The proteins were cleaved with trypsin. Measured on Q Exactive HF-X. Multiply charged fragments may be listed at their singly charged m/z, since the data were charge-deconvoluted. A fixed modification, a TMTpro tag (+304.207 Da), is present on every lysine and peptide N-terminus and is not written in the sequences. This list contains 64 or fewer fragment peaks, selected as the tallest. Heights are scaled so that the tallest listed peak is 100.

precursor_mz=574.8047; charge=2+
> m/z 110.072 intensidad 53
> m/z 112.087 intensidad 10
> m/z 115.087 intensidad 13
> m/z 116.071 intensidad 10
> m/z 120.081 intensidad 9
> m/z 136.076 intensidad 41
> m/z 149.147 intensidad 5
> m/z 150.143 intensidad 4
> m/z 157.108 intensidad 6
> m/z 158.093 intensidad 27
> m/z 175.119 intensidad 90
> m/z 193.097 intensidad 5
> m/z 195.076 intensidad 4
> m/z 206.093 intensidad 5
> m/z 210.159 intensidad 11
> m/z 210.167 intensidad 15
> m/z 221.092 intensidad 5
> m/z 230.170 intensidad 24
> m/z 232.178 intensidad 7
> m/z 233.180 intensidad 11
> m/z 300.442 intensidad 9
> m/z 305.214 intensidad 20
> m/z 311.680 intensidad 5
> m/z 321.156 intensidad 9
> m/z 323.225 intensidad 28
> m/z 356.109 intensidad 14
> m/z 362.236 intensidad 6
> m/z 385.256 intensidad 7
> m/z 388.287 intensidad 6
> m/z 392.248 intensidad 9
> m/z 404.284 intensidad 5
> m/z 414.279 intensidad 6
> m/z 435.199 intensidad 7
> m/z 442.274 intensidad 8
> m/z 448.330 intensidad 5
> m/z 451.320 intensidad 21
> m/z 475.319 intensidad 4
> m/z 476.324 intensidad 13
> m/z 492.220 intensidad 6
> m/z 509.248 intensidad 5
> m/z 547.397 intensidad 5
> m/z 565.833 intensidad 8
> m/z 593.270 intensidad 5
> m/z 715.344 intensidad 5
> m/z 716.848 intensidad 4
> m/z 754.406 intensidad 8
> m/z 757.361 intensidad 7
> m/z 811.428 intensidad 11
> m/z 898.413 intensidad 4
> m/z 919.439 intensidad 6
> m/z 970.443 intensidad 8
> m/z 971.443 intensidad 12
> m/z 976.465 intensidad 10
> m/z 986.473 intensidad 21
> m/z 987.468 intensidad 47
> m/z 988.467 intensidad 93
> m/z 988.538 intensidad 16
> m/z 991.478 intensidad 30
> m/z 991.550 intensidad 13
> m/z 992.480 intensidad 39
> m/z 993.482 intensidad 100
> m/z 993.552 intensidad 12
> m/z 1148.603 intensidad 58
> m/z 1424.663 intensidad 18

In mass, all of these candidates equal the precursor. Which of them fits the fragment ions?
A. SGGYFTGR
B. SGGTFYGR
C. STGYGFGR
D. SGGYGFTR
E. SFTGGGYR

SFTGGGYR, labeled E. b and y ions with a match: 3 for A, 4 for B, 3 for C, 3 for D and 6 for E.

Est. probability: 95%
Peaks accounted for: {"y1 +R": 175.12, "y5": 509.25, "y7 +FT": 757.36, "b1 +S": 392.25, "b5": 754.41, "b6 +G": 811.43, "y1-18": 157.11, "y1-17": 158.09, "y2-17": 321.16, "y4-17": 435.20, "y5-17": 492.22, "y6-17": 593.27, "parent": 1148.60, "R-17 immonium": 112.09, "F immonium": 120.08, "Y immonium": 136.08, "intact tag": 305.21}